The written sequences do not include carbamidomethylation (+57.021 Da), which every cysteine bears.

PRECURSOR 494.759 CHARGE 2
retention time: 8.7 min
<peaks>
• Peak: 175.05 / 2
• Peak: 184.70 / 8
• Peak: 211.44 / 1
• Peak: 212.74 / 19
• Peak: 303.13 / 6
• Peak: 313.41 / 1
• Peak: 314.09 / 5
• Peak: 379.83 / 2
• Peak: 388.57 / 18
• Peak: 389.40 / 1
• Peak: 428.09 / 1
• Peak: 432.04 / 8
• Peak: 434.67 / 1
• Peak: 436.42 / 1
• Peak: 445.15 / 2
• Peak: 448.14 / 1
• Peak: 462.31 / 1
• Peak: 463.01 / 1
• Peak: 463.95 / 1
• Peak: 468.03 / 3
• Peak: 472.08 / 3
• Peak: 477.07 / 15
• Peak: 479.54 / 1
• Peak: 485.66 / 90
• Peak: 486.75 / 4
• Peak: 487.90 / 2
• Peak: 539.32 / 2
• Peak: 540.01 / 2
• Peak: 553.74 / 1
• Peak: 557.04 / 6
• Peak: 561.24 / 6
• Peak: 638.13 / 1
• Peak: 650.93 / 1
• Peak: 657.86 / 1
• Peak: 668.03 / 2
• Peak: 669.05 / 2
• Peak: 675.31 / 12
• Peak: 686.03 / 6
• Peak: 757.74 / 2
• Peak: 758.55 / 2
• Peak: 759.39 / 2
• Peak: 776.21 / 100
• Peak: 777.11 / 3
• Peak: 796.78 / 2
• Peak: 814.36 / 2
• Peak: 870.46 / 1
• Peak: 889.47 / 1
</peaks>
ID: VITNEEQR (prob. 99%)
Mods: none | Chemical formula: C40H69N13O16 | Explained intensity: 80% | Protein: Alanine--tRNA ligase (alaS, A0A2T5IR94) | Protein positions: 355-362 | Taxon: Trichococcus patagoniensis | Observed mass: 987.503 Da
Annotation: y2 at 303.13; y3 at 432.04; y4 at 561.24; y5 at 675.31; y6 at 776.21; y6^2 at 388.57; b2 at 212.74; b3 at 314.09; b5 at 557.04; b6 at 686.03; b7 at 814.36; b5-H2O at 539.32; b5-NH3 at 540.01; parent-H2O^2 at 485.66; y6 iso1 at 777.11

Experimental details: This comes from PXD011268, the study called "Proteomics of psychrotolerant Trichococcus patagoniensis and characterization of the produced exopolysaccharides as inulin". Biological source: Trichococcus patagoniensis. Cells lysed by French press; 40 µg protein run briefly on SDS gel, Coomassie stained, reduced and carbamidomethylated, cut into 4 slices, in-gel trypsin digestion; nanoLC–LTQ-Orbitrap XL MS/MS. Recorded for this sample: strain: DSM 18806T; material: cells; treatment: growth at 0 °C; extract: French press lysate, in-gel tryptic digest; fraction: gel slice a. The proteins were cleaved with trypsin. The data were collected using CID fragmentation. Fragment tolerance: 0.5 m/z.